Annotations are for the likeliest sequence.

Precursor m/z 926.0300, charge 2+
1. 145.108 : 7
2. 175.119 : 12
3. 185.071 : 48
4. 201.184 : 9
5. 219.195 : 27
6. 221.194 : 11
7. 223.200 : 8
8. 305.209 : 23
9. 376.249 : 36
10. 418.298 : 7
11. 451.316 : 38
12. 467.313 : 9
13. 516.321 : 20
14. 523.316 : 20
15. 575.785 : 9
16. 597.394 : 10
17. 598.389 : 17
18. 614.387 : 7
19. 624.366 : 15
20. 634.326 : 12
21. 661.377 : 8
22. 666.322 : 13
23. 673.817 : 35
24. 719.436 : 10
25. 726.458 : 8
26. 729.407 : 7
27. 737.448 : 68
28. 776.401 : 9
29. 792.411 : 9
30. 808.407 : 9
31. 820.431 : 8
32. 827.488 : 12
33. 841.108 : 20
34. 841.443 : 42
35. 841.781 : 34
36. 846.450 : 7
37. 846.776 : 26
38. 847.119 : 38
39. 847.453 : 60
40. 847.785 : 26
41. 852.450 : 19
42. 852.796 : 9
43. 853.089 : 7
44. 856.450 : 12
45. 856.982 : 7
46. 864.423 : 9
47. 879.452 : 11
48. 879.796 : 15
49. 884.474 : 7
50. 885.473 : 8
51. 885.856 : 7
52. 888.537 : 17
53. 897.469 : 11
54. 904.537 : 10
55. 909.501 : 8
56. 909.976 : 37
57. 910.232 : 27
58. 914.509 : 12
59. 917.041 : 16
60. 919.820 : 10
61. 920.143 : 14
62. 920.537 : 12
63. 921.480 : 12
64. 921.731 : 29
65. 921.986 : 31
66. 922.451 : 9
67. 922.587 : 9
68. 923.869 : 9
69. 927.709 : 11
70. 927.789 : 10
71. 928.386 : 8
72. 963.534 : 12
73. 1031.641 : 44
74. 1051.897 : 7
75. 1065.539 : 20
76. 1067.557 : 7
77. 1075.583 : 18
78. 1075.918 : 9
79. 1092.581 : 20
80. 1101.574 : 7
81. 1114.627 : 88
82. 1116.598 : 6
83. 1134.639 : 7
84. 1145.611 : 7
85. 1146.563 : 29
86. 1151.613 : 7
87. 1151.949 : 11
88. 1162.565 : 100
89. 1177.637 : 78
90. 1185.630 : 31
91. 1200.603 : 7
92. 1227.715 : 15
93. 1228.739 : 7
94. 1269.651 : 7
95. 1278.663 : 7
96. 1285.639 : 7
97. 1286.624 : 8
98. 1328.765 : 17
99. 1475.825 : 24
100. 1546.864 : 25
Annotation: y1 +R at 175.119, y8 at 888.537, y10 +PE at 1114.627, y11 +I at 1227.715, y12 +T at 1328.765, y13 +F at 1475.825, b1 +(itraq8)-A at 376.249, b2 +F at 523.316, b3 +T at 624.366, b4 +I at 737.448, b6 +PE at 963.534, y6-17 at 661.377, y13-18(2+) at 729.407, b4-18 at 719.436, prec-18(2+) at 917.041
Best match: (itraq8)-AFTIPEPLVFGSLR
Confidence: 90%
Runners-up: none
Molecular formula: C81[13C]7H139N20[15N]O22
Calculated mass: 1850.0609 Da
Mass error: -8.3 ppm
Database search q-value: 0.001
From protein: Uncharacterized protein (PTTT1_LOCUS35200, A0A8J9SRG5)

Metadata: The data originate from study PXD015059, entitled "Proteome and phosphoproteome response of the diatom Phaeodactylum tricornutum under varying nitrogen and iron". The origin of the sample is Phaeodactylum tricornutum. Experimental condition: material: cells. The proteins were cleaved with trypsin. The measurements were made on LTQ Orbitrap Velos.